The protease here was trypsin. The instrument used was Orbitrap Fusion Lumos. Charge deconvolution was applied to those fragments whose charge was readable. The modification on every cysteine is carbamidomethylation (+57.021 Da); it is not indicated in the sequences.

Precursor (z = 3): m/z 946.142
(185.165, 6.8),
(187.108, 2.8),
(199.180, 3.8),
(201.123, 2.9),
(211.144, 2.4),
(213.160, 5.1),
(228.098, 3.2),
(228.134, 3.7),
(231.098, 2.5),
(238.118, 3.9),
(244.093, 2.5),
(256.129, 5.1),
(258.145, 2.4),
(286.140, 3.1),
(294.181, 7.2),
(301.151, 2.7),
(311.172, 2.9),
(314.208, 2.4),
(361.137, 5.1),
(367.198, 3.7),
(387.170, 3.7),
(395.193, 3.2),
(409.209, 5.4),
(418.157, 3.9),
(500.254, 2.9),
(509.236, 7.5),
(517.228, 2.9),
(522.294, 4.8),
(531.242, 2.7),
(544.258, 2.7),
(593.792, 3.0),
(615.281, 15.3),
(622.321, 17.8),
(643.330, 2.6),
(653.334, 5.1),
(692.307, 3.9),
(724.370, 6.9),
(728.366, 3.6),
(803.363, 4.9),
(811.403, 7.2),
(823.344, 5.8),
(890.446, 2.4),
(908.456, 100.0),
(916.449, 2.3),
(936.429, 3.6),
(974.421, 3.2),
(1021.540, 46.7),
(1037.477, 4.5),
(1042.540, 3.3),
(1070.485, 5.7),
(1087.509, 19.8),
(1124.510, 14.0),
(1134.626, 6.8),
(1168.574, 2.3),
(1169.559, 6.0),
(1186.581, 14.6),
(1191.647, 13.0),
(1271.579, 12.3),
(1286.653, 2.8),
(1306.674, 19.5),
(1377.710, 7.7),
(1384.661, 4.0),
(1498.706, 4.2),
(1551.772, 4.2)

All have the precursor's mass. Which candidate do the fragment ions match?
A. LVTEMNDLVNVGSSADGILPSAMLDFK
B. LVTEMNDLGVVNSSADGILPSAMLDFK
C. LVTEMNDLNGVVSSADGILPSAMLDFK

Best fit: C

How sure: almost certain, 99%
Annotation: {"a2": 185.17, "int VS": 187.11, "int VT": 201.12, "int LP": 211.14, "b2": 213.16, "int LN": 228.13, "int TE": 231.10, "int PSA-H2O": 238.12, "int ADG": 244.09, "int PSA": 256.13, "int DGI": 286.14, "y2": 294.18, "b3": 314.21, "int SSAD": 361.14, "int PSAM": 387.17, "y3": 409.21, "int PSAML": 500.25, "y4": 522.29, "int PSAMLD": 615.28, "y5": 653.33, "y6": 724.37, "b7": 803.36, "y7": 811.40, "y8-H2O": 890.45, "y8": 908.46, "b8": 916.45, "y9": 1021.54, "b10-NH3": 1070.49, "b10": 1087.51, "y10": 1134.63, "b11-H2O": 1168.57, "b11-NH3": 1169.56, "b11": 1186.58, "y11": 1191.65, "y12": 1306.67, "y13": 1377.71, "y15": 1551.77}